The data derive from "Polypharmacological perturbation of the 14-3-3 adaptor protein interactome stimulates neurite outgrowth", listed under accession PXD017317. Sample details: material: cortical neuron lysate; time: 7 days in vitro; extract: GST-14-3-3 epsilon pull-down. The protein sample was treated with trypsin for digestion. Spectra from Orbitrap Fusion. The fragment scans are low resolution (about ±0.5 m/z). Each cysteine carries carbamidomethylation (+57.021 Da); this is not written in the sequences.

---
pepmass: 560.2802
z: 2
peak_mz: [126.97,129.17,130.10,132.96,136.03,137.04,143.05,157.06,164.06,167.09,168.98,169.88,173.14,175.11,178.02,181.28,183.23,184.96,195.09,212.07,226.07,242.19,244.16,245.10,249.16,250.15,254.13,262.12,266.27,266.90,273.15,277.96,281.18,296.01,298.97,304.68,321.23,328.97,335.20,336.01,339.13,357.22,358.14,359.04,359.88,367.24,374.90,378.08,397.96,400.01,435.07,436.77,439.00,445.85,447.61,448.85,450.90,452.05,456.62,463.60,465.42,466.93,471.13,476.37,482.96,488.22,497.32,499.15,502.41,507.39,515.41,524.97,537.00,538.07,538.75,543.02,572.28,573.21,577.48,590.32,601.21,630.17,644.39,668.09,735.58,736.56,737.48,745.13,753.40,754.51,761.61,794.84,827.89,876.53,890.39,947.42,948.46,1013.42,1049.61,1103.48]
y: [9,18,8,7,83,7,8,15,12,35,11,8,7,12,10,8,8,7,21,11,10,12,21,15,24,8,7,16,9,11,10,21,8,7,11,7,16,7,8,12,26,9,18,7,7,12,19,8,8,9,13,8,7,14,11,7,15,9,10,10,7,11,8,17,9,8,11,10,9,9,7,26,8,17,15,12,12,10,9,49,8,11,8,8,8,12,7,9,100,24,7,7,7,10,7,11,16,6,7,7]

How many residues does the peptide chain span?
Its length is 10 residues.

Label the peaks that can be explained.
175.11  y1
262.12  y2
476.37  y4
590.32  y5
753.40  y6
890.39  y7
445.85  y7^2
947.42  y8
524.97  y9^2
173.14  b2
367.24  b4
644.39  b6
244.16  y2-H2O
357.22  y3-H2O
572.28  y5-H2O
212.07  b3-H2O
339.13  a4
136.03  Y immonium
754.51  y6 13C

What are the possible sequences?
ATGHYNTISR 0.99